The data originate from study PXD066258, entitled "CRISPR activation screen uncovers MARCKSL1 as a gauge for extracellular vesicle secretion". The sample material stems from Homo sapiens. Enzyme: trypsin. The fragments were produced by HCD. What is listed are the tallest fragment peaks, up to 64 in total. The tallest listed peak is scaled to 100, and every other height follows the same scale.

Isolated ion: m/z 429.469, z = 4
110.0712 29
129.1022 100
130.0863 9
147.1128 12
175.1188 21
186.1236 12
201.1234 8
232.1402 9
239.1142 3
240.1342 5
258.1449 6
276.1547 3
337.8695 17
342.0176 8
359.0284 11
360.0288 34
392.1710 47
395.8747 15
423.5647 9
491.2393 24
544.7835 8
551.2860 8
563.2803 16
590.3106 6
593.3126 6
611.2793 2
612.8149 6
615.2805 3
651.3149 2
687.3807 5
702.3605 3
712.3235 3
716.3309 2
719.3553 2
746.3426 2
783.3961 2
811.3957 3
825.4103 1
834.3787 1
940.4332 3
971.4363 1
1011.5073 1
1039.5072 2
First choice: GKDITTKHDEVVC(cam)GR (confidence 99%)
Mods: carbamidomethylation on C13
Chemical formula: C70H119N23O25S
Bonds covered: 11 of 14
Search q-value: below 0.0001
Protein: Serine/threonine-protein kinase RIO3 (RIOK3, O14730)
Measured neutral mass: 1713.847 Da
Assignments:
175.1188: y1
232.1402: y2
392.1710: y3
491.2393: y4
590.3106: y5
719.3553: y6
834.3787: y7
971.4363: y8
651.3149: y11^2+
186.1236: b2
258.1449: b5^2+
563.2803: b10^2+
612.8149: b11^2+
110.0712: immonium H